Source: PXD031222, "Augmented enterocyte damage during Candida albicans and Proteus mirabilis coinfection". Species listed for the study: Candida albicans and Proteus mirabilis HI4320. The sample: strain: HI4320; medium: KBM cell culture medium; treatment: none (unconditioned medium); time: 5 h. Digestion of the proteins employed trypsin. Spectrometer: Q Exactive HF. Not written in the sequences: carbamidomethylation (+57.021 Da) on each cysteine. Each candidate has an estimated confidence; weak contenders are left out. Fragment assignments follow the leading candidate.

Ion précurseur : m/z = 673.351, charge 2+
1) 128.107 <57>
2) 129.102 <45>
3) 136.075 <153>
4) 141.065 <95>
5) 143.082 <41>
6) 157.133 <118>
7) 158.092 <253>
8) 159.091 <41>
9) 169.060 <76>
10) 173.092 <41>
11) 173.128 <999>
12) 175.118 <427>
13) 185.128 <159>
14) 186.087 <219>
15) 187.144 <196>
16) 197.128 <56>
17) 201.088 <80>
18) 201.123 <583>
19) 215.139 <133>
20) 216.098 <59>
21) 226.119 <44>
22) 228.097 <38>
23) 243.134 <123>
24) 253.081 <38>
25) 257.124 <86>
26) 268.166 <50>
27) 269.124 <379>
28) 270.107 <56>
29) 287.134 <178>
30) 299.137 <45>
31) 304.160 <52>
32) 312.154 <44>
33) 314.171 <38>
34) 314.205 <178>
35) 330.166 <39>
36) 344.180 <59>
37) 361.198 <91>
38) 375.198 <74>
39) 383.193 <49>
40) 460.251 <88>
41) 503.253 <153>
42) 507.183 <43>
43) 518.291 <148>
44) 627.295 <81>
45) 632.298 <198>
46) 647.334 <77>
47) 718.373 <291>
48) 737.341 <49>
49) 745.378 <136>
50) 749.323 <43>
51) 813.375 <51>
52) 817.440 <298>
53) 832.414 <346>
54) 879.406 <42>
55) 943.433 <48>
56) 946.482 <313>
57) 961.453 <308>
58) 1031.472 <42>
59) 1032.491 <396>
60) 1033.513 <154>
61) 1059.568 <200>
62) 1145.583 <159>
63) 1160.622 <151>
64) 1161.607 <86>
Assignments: 175.118 (y1 +R), 304.160 (y2 +E), 375.198 (y3 +A), 503.253 (y4 +Q), 632.298 (y5 +E), 745.378 (y6 +I), 832.414 (y7 +S), 961.453 (y8 +E), 1032.491 (y9 +A), 1145.583 (y10 +L), 201.123 (b2 +SI), 314.205 (b3 +L), 158.092 (y1-NH3), 287.134 (y2-NH3), 943.433 (y8-H2O), 173.128 (a2), 157.133 (internal LA-CO), 173.092 (internal AE-CO), 185.128 (internal LA), 201.088 (internal AE), 215.139 (internal IE-CO), 243.134 (internal IE), 312.154 (internal ESI-H2O), 314.171 (internal LAE), 330.166 (internal ESI)
Interpretation: SILAESIEQAER
P(correct): 0.99
Modified residues: none; Explained intensity: 56%; Backbone bonds with an ion: 10 of 11; Source protein: Antitoxin (PMIP33, B1VJ74); Taxon: Proteus mirabilis; Measured neutral mass: 1344.687 Da
Looks chimeric with: NATLEVAETLER (2+, m/z 673.35): 186.087 (b2), 518.291 (y4), 647.334 (y5), 718.373 (y6), 817.440 (y7), 946.482 (y8), 1059.568 (y9)